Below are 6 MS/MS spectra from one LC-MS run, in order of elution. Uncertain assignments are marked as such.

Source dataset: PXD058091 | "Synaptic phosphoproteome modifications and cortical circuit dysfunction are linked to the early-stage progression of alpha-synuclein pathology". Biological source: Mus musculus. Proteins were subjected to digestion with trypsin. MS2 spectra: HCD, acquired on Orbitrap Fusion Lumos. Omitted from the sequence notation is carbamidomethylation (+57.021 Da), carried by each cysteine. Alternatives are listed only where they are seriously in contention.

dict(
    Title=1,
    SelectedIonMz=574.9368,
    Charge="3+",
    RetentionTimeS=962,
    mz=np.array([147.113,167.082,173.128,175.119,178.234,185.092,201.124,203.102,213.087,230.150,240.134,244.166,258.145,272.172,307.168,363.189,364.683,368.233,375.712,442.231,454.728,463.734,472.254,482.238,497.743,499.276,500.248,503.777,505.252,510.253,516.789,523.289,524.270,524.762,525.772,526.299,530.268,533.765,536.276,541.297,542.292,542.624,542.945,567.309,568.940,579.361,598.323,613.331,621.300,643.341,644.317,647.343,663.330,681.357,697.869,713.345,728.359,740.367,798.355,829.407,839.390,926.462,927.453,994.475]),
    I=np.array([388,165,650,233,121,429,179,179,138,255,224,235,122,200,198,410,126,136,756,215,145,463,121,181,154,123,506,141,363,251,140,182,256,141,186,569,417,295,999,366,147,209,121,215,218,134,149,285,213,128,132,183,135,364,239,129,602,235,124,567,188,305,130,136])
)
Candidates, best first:
  ETTKVGT[Phospho]PTDIHSEK - very high, 99%
Peak annotations:
| m/z | ion |
|---|---|
| 147.11 | y1 |
| 203.10 | a2 |
| 213.09 | b2-H2O |
| 230.15 | internal TK |
| 258.15 | y2-H2O |
| 307.17 | y5++ |
| 363.19 | y3 |
| 364.68 | y6++ |
| 442.23 | b4-H2O |
| 454.73 | y8-H2O++ |
| 463.73 | y8++ |
| 482.24 | y4-H2O |
| 500.25 | y4 |
| 505.25 | y9-H3PO4++ |
| 533.77 | y10-H3PO4++ |
| 541.30 | b5-H2O |
| 568.94 | p-H2O+++ |
| 598.32 | b6-H2O |
| 613.33 | y5 |
| 647.34 | y12-H3PO4++ |
| 697.87 | y13-H3PO4++ |
| 728.36 | y6 |
| 829.41 | y7 |
| 926.46 | y8 |

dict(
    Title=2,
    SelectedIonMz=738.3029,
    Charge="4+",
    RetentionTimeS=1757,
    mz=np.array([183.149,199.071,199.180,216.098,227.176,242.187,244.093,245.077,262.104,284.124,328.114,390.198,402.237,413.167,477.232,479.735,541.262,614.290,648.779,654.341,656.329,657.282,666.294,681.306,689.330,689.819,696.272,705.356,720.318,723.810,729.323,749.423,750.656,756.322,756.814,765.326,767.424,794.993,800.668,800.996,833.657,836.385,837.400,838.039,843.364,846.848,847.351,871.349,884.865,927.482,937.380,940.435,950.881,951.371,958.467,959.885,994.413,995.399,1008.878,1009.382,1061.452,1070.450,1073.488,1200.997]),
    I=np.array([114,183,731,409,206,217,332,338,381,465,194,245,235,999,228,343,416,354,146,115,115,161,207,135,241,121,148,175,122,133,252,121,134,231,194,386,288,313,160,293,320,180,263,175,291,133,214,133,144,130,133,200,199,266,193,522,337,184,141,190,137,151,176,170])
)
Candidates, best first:
  LLKPGEEPS[Phospho]EYT[Phospho]DEEDTKDHSKQD - high, 85%
  LLKPGEEPSEY[Phospho]T[Phospho]DEEDTKDHSKQD - very low, 5%
  LLKPGEEPS[Phospho]EY[Phospho]TDEEDTKDHSKQD - very low, 5%
These differ only in where the modification sits.
Peak annotations (first sequence):
| m/z | ion |
|---|---|
| 199.18 | a2 |
| 227.18 | b2 |
| 244.09 | y2-H2O |
| 245.08 | y2-NH3 |
| 262.10 | y2 |
| 284.12 | internal PGE |
| 390.20 | y3 |
| 413.17 | internal PGEE |
| 477.23 | y4 |
| 479.74 | y8++ |
| 614.29 | y5 |
| 657.28 | y11-H2O++ |
| 666.29 | y11++ |
| 723.81 | y12++ |
| 729.32 | y6 |
| 749.42 | b7-H2O |
| 765.33 | y13-H3PO4++ |
| 767.42 | b7 |
| 846.85 | y14-H3PO4++ |
| 847.35 | y14-H3PO4++ isotope |
| 951.37 | y15-H2O++ |
| 958.47 | y8 |
| 1073.49 | y9 |

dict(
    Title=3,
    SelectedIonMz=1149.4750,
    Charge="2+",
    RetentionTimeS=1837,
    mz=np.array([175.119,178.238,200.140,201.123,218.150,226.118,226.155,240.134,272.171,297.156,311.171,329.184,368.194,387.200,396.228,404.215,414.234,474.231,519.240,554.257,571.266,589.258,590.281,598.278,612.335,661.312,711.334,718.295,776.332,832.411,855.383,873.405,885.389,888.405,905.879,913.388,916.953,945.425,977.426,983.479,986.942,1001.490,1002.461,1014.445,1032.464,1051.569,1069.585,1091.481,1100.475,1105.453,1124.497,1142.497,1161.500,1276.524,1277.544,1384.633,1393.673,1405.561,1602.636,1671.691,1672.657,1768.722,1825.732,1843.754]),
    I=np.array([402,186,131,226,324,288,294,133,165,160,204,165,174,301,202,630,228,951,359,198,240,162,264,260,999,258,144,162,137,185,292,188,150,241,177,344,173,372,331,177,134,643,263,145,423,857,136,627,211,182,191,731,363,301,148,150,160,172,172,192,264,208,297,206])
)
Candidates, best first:
  DLKGPS[Phospho]SQEDESGGLEDSPDR - low, 50%
  DLKGPSS[Phospho]QEDESGGLEDSPDR - low, 50%
These differ only in where the modification sits.
Peak annotations (first sequence):
| m/z | ion |
|---|---|
| 175.12 | y1 |
| 201.12 | a2 |
| 387.20 | y3 |
| 396.23 | b4-H2O |
| 414.23 | b4 |
| 474.23 | y4 |
| 589.26 | y5 |
| 718.30 | y6 |
| 888.41 | y8 |
| 945.43 | y9 |
| 1014.45 | y10-H2O |
| 1032.46 | y10 |
| 1100.48 | p-H3PO4++ |
| 1161.50 | y11 |
| 1276.52 | y12 |
| 1405.56 | y13 |
| 1602.64 | y15-H2O |
| 1843.75 | y18-H3PO4 |

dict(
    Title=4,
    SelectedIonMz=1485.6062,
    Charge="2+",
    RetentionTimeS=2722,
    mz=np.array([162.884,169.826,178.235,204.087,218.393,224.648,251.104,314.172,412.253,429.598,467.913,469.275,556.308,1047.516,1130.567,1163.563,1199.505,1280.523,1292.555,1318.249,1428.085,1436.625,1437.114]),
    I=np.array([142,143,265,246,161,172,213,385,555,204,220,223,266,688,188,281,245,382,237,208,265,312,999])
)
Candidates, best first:
  VVDYSQFQES[Phospho]DDADEDYGRDSGPPAK - very low, 30%
  VVDYS[Phospho]QFQESDDADEDYGRDSGPPAK - very low, 25%
These differ only in where the modification sits.
Peak annotations (first sequence):
| m/z | ion |
|---|---|
| 251.10 | internal YS |
| 314.17 | b3 |
| 412.25 | y4 |
| 469.28 | y5 |
| 556.31 | y6 |
| 1047.52 | y10 |
| 1280.52 | b11-H3PO4 |
| 1436.63 | p-H3PO4++ |

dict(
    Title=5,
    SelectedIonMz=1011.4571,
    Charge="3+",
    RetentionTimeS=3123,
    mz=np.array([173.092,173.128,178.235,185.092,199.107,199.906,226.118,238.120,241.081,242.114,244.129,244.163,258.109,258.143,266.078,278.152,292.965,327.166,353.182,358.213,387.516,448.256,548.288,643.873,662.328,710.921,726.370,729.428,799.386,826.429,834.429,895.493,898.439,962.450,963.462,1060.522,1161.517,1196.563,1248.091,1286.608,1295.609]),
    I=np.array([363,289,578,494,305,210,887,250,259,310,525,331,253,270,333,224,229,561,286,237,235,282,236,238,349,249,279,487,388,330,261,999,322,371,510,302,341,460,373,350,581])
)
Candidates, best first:
  AATTPTATYNSDRDNS[Phospho]FLQVHNCIQK - low, 40%
  AATTPTATYNS[Phospho]DRDNSFLQVHNCIQK - very low, 25%
  AATTPTAT[Phospho]YNSDRDNSFLQVHNCIQK - very low, 25%
These differ only in where the modification sits.
Peak annotations (first sequence):
| m/z | ion |
|---|---|
| 226.12 | b3-H2O |
| 244.13 | b3 |
| 258.14 | y2-NH3 |
| 327.17 | b4-H2O |
| 548.29 | y4 |
| 662.33 | y5 |
| 799.39 | y6 |
| 1196.56 | y20-H3PO4++ |
| 1295.61 | y22-H3PO4++ |

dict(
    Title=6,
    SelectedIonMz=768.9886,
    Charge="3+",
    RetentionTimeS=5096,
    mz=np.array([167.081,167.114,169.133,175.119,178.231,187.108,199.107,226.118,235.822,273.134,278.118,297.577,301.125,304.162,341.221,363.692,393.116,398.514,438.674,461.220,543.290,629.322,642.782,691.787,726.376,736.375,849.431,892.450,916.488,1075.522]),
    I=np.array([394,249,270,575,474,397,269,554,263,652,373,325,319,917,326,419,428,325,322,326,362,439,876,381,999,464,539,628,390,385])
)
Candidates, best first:
  NWYQSMIPQS[Phospho]PS[Phospho]PPLDER - high, 90%
Peak annotations:
| m/z | ion |
|---|---|
| 175.12 | y1 |
| 226.12 | internal PQ |
| 273.13 | a2 |
| 301.13 | b2 |
| 304.16 | y2 |
| 363.69 | y6++ |
| 393.12 | internal PQS[Phospho] |
| 438.67 | y7-NH3++ |
| 629.32 | y5 |
| 642.78 | y11-H3PO4++ |
| 691.79 | y11++ |
| 726.38 | y6 |
| 892.45 | y8-H3PO4 |